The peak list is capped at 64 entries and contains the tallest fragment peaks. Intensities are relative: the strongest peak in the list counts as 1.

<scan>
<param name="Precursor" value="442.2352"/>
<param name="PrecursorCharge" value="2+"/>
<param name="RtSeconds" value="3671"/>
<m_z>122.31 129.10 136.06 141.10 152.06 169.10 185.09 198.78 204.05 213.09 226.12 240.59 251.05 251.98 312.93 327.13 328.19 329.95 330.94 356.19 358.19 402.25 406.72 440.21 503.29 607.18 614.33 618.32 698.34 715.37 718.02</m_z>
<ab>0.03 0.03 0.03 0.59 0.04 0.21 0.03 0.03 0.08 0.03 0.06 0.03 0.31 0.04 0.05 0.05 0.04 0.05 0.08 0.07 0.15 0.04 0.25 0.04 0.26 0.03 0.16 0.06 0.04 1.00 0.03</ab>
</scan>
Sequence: unknown
Observed mass: 882.456 Da

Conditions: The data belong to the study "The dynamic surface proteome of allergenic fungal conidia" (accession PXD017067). Recorded for this sample: strain: CEA10; material: resting conidia. Protease for the digest: trypsin. Which instrument? Q Exactive.